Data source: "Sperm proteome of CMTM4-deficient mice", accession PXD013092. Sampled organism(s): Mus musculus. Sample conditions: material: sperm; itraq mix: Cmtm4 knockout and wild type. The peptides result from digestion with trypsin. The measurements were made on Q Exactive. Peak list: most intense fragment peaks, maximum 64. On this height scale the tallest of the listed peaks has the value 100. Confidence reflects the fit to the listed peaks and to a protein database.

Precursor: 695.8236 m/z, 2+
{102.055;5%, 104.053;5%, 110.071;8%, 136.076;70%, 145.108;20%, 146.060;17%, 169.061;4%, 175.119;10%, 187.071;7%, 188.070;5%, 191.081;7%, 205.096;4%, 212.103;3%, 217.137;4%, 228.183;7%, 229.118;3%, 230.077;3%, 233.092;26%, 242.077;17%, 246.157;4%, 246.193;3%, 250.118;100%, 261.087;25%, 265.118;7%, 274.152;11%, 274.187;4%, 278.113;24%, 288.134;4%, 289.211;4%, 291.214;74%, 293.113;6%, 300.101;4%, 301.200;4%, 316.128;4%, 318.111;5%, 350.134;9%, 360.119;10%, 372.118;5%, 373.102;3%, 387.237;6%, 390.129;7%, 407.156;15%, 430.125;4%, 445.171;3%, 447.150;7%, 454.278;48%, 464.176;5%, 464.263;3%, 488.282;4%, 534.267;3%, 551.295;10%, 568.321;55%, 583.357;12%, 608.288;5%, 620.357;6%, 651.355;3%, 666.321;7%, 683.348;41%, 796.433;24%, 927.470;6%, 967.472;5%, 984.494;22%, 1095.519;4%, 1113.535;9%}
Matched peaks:
| m/z | ion |
|---|---|
| 291.214 | y1 |
| 454.278 | y2 |
| 568.321 | y3 |
| 683.348 | y4 |
| 796.433 | y5 |
| 927.470 | y6 |
| 984.494 | y7 |
| 1113.535 | y8 |
| 278.113 | b2 |
| 407.156 | b3 |
| 464.176 | b4 |
| 274.187 | y1-NH3 |
| 551.295 | y3-NH3 |
| 666.321 | y4-NH3 |
| 967.472 | y7-NH3 |
| 1095.519 | y8-H2O |
| 261.087 | b2-NH3 |
| 390.129 | b3-NH3 |
| 447.150 | b4-NH3 |
| 250.118 | a2 |
| 169.061 | int. EG-H2O |
| 187.071 | int. EG |
| 229.118 | int. ID |
| 230.077 | int. DN |
| 265.118 | int. YE-CO |
| 293.113 | int. YE |
| 300.101 | int. EGM-H2O |
| 318.111 | int. EGM |
| 350.134 | int. YEG |
| 102.055 | E immonium |
| 104.053 | M immonium |
| 136.076 | Y immonium |
| 145.108 | whole tag |
Peptide call: NYEGMIDNYK[iTRAQ4plex] - 99%
Theoretical neutral mass: 1389.6357 Da
Precursor mass error: -2.2 ppm
Matched intensity: 75%
Cleavages seen: 8 of 9
Protein: Outer dense fiber protein 2 (Odf2, A3KGV1)
Residues whose order the peaks leave open: N1-Y2